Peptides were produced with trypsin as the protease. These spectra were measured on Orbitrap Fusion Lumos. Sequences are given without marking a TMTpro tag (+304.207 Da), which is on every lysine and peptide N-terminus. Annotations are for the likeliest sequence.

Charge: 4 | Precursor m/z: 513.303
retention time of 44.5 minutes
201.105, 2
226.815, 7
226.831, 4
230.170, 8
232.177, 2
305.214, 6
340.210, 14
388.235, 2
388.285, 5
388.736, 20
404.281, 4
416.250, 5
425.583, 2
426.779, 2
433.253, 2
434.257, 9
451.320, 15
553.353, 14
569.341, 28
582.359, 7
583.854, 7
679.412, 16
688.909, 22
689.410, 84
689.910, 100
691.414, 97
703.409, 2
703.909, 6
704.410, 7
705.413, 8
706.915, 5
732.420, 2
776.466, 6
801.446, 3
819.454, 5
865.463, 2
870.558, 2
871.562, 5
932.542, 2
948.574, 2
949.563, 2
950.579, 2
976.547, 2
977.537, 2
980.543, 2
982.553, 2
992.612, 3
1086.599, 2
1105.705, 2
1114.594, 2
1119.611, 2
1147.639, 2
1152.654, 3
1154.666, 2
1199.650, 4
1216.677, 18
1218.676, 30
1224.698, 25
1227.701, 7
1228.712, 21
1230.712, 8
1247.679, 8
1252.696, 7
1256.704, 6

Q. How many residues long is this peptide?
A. The peptide has 10 residues.

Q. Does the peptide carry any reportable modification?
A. No reportable modification.

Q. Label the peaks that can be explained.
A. y1 +K at 451.320, y2 +M at 582.359, y3 +P at 679.412, y3(2+) at 340.210, y4 +P at 776.466, y4(2+) at 388.736, b1 +V at 404.281, b5(2+) at 569.341, b6(3+) +H at 425.583, intact tag at 305.214

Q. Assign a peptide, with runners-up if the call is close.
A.
* VEGKDHPPMK, firm